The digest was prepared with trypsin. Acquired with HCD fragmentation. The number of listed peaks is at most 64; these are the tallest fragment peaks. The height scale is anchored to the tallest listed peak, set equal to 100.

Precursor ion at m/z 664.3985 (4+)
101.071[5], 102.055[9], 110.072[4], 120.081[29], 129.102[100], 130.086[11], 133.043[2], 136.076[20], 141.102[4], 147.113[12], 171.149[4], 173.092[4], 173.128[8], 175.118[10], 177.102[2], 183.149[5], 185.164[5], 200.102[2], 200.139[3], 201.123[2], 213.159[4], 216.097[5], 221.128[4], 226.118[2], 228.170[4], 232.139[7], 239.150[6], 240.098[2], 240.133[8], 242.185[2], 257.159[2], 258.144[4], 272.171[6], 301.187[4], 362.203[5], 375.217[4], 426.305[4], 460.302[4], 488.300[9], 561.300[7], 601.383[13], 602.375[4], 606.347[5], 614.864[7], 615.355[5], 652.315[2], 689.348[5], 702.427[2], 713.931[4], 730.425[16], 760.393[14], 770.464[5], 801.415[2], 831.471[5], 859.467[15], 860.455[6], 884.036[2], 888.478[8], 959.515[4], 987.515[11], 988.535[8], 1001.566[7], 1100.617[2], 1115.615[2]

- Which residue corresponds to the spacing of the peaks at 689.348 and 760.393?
  Peak-to-peak difference 71.045; matches alanine (A), residue mass 71.037.

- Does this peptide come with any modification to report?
  Modifications to report: none.

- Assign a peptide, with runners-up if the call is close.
  RAFLIEEQKIVVKVLKAQAQSQK
Estimated confidence: 0.99

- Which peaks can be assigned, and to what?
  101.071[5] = imm. Q, 102.055[9] = imm. E, 110.072[4] = ?, 120.081[29] = imm. F, 129.102[100] = y1-H2O, 130.086[11] = y1-NH3, 133.043[2] = ?, 136.076[20] = ?, 141.102[4] = ?, 147.113[12] = y1, 171.149[4] = ?, 173.092[4] = y3-NH3^2+, 173.128[8] = ?, 175.118[10] = ?, 177.102[2] = ?, 183.149[5] = ?, 185.164[5] = ?, 200.102[2] = ?, 200.139[3] = ?, 201.123[2] = ?, 213.159[4] = ?, 216.097[5] = ?, 221.128[4] = ?, 226.118[2] = ?, 228.170[4] = ?, 232.139[7] = ?, 239.150[6] = ?, 240.098[2] = ?, 240.133[8] = ?, 242.185[2] = ?, 257.159[2] = y2-H2O, 258.144[4] = y2-NH3, 272.171[6] = ?, 301.187[4] = ?, 362.203[5] = y3, 375.217[4] = b3, 426.305[4] = int(VVKV), 460.302[4] = a4, 488.300[9] = b4, 561.300[7] = y5, 601.383[13] = b5, 602.375[4] = ?, 606.347[5] = b10-NH3^2+, 614.864[7] = b10^2+, 615.355[5] = ?, 652.315[2] = ?, 689.348[5] = y6, 702.427[2] = a6, 713.931[4] = b12^2+, 730.425[16] = b6, 760.393[14] = y7, 770.464[5] = ?, 801.415[2] = ?, 831.471[5] = a7, 859.467[15] = b7, 860.455[6] = ?, 884.036[2] = b15^2+, 888.478[8] = y8, 959.515[4] = ?, 987.515[11] = b8, 988.535[8] = ?, 1001.566[7] = y9, 1100.617[2] = ?, 1115.615[2] = b9

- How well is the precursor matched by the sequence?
  Theory gives m/z 664.3984; the error is then +0.2 ppm.